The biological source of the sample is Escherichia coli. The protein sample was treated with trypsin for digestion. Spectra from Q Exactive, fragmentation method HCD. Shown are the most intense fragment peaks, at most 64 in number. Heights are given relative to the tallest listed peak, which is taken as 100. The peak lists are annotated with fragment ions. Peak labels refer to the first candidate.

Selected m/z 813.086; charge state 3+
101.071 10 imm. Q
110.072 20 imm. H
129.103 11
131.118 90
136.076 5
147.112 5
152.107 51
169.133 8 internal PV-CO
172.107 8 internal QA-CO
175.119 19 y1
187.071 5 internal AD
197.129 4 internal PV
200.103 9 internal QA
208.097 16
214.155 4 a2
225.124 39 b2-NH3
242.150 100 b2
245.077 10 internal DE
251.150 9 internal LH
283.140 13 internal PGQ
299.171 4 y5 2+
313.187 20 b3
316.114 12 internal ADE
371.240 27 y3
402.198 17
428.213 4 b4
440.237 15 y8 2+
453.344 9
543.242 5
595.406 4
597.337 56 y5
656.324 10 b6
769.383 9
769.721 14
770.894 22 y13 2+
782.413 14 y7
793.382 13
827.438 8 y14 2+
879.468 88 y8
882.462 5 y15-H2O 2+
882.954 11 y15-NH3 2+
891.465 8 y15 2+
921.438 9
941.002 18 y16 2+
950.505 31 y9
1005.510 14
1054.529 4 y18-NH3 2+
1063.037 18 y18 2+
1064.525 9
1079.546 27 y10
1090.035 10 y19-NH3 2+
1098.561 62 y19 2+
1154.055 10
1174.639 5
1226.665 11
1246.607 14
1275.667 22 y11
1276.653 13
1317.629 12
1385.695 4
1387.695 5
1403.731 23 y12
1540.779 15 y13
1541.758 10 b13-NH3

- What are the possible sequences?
  LQADEVQLHQK(cr)EAPGQPEPVR
Reliability: 99%

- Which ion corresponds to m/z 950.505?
  Peak at m/z 950.505, assigned y9: the last 9 residues (APGQPEPVR), charge 1+.

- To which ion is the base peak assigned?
  m/z 242.150 is due to b2, that is, the first 2 residues (LQ), charge 1+.

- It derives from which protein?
  LPS-assembly protein LptD (lptD, Q8XA13), residues 82 to 102.

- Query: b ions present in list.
  b2, b3, b4 and b6.